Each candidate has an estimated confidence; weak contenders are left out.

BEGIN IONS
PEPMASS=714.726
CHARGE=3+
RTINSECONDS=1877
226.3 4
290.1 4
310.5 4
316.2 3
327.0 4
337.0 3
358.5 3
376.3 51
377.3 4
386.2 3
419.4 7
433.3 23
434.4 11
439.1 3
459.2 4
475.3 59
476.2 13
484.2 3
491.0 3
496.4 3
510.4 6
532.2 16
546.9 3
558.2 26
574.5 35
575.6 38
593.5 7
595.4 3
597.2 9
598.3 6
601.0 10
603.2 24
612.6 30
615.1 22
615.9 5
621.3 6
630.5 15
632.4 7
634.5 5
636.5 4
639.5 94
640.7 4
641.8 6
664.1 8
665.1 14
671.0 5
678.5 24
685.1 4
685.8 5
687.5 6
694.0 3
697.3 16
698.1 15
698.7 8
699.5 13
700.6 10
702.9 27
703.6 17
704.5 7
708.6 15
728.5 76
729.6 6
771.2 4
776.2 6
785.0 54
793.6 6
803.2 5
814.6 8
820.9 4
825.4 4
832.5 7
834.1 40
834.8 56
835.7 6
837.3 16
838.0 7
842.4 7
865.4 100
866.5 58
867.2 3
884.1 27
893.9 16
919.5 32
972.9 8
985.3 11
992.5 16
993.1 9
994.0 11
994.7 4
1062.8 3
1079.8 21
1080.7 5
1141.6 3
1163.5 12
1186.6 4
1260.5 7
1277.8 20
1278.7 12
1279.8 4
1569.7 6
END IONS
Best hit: (tmt)-QTVGIHPTC(cam)SEEVVK(tmt) (almost certain, 99%)
Modified residues: a TMT 6/10/11-plex tag on the N-terminus, carbamidomethylation on C9 and a TMT 6/10/11-plex tag on K15 | Monoisotopic mass: 2141.1556 Da | Intensity explained: 61% | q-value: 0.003 | Source protein: Thioredoxin reductase 2, mitochondrial (Txnrd2, Q9JLT4) | Residues: 492-506 | Organism: Mus musculus | Observed mass: 2141.156 Da | Cleavage: one end was not made by the enzyme | Order taken from the database: Q1-T2, P7-T8
Peaks accounted for: y1 = 376.3, y2 = 475.3, y3 = 574.5, y4 = 703.6, y5 = 832.5, y6 = 919.5, y7 = 1079.8, y9 = 1277.8, y9²⁺ = 639.5, y13²⁺ = 842.4, b2 = 459.2, b3 = 558.2, b4 = 615.1, b5 = 728.5, b6 = 865.4, b6²⁺ = 433.3, b9²⁺ = 612.6, b12²⁺ = 785.0, b13²⁺ = 834.8, y9-H2O²⁺ = 630.5, b4-H2O = 597.2, b8²⁺ or y7-NH3²⁺ = 532.2, b14²⁺ or y14-H2O²⁺ = 884.1, y1 iso1 = 377.3, y2 iso1 = 476.2, y4 iso1 = 704.5, b5 iso1 = 729.6, b6 iso1 = 866.5, y7 iso1 = 1080.7, y9 iso1 = 1278.7

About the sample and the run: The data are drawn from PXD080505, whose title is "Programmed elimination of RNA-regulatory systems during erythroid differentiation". The study's record names Homo sapiens and Mus musculus. Sample details: material: sorted blood reticulocytes; method: TMT multiplexed, SPS-MS3 with FAIMS; fraction: BPRP fraction 12. Digestion was done with trypsin. The method of fragmentation was CID. MS2 resolution: low (0.5 m/z tolerance).